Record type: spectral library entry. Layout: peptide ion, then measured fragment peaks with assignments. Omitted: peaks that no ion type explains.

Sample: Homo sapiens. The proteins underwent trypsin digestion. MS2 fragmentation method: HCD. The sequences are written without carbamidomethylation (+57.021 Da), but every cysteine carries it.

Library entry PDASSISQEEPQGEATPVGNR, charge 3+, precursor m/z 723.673
175.118 4 y1
213.087 9 b2
216.096 10 int SQ
226.118 31 int PQ
241.081 4 int EE-H2O
258.108 5 int QE
259.091 5 int EE
271.656 18 y5^2
283.138 15 int PQG
284.122 10 b3
322.179 5 y6^2
345.139 6 int SQE
346.184 20 y3
353.144 5 b4-H2O
369.142 4 int QEE-H2O
371.154 14 b4
387.149 4 int QEE
412.180 14 int EPQG
440.175 8 b5-H2O
445.250 5 y4
458.186 14 b5
474.179 5 int SQEE
542.304 100 y5
553.258 30 b6-H2O
554.275 19 y11-H2O^2
563.284 69 y11^2
571.271 20 b6
584.264 4 int PQGEAT
643.350 39 y6
658.307 5 b7
714.384 36 y7
768.348 3 b8-H2O
786.359 4 b8
843.427 17 y8
882.439 13 y9-H2O
900.450 64 y9
915.398 18 b9
1011.471 4 y10-NH3
1026.432 12 b10-H2O
1028.510 5 y10
1044.447 34 b10
1107.554 9 y11-H2O
1108.542 4 y11-NH3
1125.552 37 y11
1269.551 3 b12
Confidence in the match: very high

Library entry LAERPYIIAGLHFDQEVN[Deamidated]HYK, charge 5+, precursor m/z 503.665
101.072 8 immonium Q
102.056 25 immonium E
110.072 50 immonium H
120.082 28 immonium F
129.103 10 y1-H2O
136.077 22 immonium Y
147.114 14 y1
157.134 58 a2
185.129 27 b2
225.099 22 int N[Deamidated]H-CO
244.094 10 int DQ
253.094 13 int N[Deamidated]H
281.636 8 y4^2
285.136 8 int HF
301.132 11 int HY
308.174 11 int GLH
310.178 37 y2
331.171 10 y5^2
357.186 14 b6-NH3^2
365.701 11 b6^2
379.211 13 int AGLH
400.163 8 int HFD
416.158 8 int N[Deamidated]HY
422.244 10 b7^2
447.237 39 y3
544.253 19 y4-H2O
546.269 26 int ERPY
562.265 59 y4
650.293 9 y10-H2O^2
661.334 25 y5
702.398 28 a6
730.392 100 b6
735.348 8 y12-H2O^2
735.849 9 y12-H2O^2 M+1
744.350 18 y12^2
770.870 23 y13-H2O^2
779.873 46 y13^2
815.485 11 a7
836.418 22 y14^2
843.478 37 b7
862.964 9 b15^2
1033.464 9 y8
1180.528 12 y9
Confidence in the match: very high

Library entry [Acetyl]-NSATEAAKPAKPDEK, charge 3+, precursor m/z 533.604
102.054 7 immonium E
129.066 21 a1
129.102 77 y1-H2O
130.087 8 y1-NH3
147.113 13 y1
155.081 8 int AT-H2O
157.060 14 b1
173.092 9 int AT
200.138 11 int AK
216.097 8 a2
226.081 24 b2-H2O
231.098 7 int TE
244.093 15 b2
258.143 16 y2-H2O
276.154 31 y2
297.119 7 b3-H2O
302.132 11 int ATE
315.129 9 b3
373.173 7 y3-H2O
392.712 18 y7^2
456.760 7 y8^2
488.234 40 y4
527.796 34 y10^2
583.315 11 y11-H2O^2
583.805 7 y11-NH3^2
592.319 35 y11^2
642.843 54 y12^2
669.360 7 y6-H2O
669.846 6 y13-NH3^2
678.360 55 y13^2
687.364 7 y6
721.875 22 y14^2
784.417 100 y7
912.516 9 y8
983.557 11 y9
1054.599 7 y10
Confidence in the match: very high